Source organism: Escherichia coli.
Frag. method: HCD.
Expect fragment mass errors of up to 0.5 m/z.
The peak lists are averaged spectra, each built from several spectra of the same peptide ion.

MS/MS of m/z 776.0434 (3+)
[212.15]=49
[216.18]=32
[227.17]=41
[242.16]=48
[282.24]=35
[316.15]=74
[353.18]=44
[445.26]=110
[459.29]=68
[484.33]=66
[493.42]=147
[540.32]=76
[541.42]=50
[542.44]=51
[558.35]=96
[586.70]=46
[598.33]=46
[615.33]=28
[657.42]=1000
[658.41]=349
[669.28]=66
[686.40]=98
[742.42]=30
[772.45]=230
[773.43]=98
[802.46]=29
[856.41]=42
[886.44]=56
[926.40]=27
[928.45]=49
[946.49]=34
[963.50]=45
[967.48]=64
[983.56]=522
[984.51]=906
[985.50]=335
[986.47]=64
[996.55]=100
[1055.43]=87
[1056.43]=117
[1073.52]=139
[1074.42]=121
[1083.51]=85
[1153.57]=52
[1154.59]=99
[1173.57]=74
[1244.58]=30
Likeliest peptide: SLDELQDGSQVAVPN[+0.9840]DPTNLGR - 90%; else SLDELQDGSQVAVPNDPTN[+0.9840]LGR - 5%
The site of the modification is ambiguous.
Molecular formula: C96H156N28O39
Share of listed intensity explained: 67%
Taxon: Escherichia coli
Stretches of unproven order: S1-D3, D7-Q10, P14-N15, P17-T18, N19-R22
Peaks accounted for under the best match: 316.15 b3 | 445.26 b4 | 459.29 y4 | 540.32 b5-18 | 558.35 b5 | 657.42 y6 | 658.41 y6 iso1 | 669.28 b6-17 | 686.40 b6 | 772.45 y7 | 928.45 b9-17 | 967.48 y9-17 | 984.51 y9 | 985.50 y9 iso1 | 1055.43 b10-18 | 1056.43 b10-17 | 1073.52 b10 | 1083.51 y10 | 1154.59 y11